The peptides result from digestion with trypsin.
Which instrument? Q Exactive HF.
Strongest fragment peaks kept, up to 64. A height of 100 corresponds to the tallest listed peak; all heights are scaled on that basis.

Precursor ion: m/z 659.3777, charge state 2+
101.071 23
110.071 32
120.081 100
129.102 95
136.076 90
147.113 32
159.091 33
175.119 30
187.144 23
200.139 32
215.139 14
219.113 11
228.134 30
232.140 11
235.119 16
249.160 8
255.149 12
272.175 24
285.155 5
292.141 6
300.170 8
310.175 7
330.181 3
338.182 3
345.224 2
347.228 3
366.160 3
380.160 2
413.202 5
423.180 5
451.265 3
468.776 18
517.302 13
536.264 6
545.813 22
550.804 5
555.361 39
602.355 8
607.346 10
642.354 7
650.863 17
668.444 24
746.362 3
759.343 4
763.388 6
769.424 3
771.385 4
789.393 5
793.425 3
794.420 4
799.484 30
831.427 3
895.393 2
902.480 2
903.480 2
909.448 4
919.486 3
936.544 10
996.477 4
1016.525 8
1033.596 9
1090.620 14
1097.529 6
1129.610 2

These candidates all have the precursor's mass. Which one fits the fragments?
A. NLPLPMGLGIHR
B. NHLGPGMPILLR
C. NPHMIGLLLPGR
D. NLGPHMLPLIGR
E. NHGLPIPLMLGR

D, that is, NLGPHMLPLIGR. Tally of matched b and y ions: 5 for A, 3 for B, 6 for C, 16 for D and 5 for E.

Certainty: 99%
Assigned peaks:
175.119: y1+
232.140: y2+
345.224: y3+
555.361: y5+
668.444: y6+
799.484: y7+
936.544: y8+
468.776: y8++
1033.596: y9+
517.302: y9++
1090.620: y10+
545.813: y10++
602.355: y11++
228.134: b2+
285.155: b3+
763.388: b7+
746.362: b7-NH3+
200.139: a2+
650.863: precursor-NH3++
292.141: internal-GPH
366.160: internal-PHM
423.180: internal-GPHM
110.071: imm H